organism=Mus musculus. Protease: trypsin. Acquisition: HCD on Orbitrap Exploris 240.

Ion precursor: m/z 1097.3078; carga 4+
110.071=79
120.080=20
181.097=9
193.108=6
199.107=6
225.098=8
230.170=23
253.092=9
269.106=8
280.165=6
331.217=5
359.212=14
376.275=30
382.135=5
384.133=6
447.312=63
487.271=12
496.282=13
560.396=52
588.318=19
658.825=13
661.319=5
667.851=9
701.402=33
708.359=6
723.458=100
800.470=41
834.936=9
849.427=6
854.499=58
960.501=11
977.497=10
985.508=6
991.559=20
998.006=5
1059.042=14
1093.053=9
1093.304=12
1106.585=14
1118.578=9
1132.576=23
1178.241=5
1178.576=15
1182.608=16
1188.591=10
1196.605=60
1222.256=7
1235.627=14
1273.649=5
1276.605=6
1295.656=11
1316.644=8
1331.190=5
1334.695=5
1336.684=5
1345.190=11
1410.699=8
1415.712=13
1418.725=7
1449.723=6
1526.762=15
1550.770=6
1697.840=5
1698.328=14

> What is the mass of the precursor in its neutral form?
Subtract 1.00728 from the m/z and multiply the result by 4: 4385.202 Da.

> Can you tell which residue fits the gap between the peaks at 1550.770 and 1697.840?
The distance between the peaks is 147.070, which fits the residue mass of phenylalanine (F), 147.068.

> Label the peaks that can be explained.
immonium H = 110.071, immonium F = 120.080, PT-H2O internal = 181.097, PT internal = 199.107, DH-CO internal = 225.098, tag ion = 230.170, DH internal = 253.092, HM internal = 269.106, a1 = 331.217, b1 = 359.212, y1 = 376.275, EDH internal = 382.135, DHM internal = 384.133, y2 = 447.312, b3 = 487.271, y6++ = 496.282, y3 = 560.396, b4 = 588.318, PTVFTD internal = 661.319, y9++ = 667.851, b5 = 701.402, y16+++ = 708.359, y4 = 723.458, b6 = 800.470, b14++ = 834.936, y12++ = 849.427, y5 = 854.499, b7 = 960.501, b17++ = 985.508, y6 = 991.559, y15++ = 998.006, b18++ = 1059.042, precursor-NH3++++ = 1093.053, precursor-NH3++++ 13C = 1093.304, y7 = 1106.585, b19++ = 1132.576, b30+++ = 1178.241, b30+++ 13C = 1178.576, b10 = 1188.591, b20++ = 1196.605, y8 = 1235.627, b22++ = 1295.656, b11 = 1316.644, y9 = 1334.695, b23-NH3++ = 1336.684, b23++ = 1345.190, b12 = 1415.712, b24++ = 1418.725, y10 = 1449.723, b26++ = 1526.762, y11 = 1550.770, y12 = 1697.840, b29++ = 1698.328

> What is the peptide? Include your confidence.
[+229.1629]-EGATLVC[+57.0215]GGNQVPRPGFFFQPTVFTDVEDHMYIAK[+229.1629]
Estimated confidence: very high

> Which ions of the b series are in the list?
b1, b3, b4, b5, b6, b7, b10, b11, b12, b14, b17, b18, b19, b20, b22, b23, b24, b26, b29 and b30.

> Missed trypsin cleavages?
Missed sites: 0.

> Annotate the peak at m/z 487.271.
At m/z 487.271 the ion is b3, which denotes the first 3 residues (EGA), charge 1+.